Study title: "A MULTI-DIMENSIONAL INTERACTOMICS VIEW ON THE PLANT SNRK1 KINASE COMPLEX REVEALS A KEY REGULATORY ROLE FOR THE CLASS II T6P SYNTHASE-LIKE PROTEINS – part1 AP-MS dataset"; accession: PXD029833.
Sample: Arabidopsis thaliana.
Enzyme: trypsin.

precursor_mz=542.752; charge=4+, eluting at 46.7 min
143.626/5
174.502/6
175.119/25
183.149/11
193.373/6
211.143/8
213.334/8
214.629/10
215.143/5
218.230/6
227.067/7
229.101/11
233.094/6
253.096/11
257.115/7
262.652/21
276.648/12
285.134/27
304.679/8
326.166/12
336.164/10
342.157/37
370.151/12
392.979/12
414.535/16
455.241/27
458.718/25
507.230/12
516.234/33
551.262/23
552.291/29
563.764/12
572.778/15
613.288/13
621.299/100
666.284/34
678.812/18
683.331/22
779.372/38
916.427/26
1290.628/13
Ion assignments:
m/z 175.119: y1
m/z 183.149: internal LP-CO
m/z 211.143: internal LP
m/z 229.101: internal PM
m/z 253.096: internal DH
m/z 276.648: b5 2+
m/z 285.134: b2
m/z 342.157: b3
m/z 414.535: y10 3+
m/z 455.241: b4
m/z 458.718: y7 2+
m/z 507.230: y8-H2O 2+
m/z 516.234: y8 2+
m/z 551.262: y4
m/z 552.291: b5
m/z 563.764: y9-H2O 2+
m/z 572.778: y9 2+
m/z 621.299: y10 2+
m/z 666.284: y5
m/z 678.812: y11 2+
m/z 683.331: b6
m/z 779.372: y6
m/z 916.427: y7
Best hit: FHGLPMEDPLDHLDNFDR
Confidence: 99%
Alternative assignments: n/a
PTMs: none
Elemental formula: C96H138N26O30S
Calculated monoisotopic mass: 2166.9793 Da
Backbone bonds with an ion: 14 of 17
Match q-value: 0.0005
Residues whose order the peaks leave open: F1-H2, N15-D17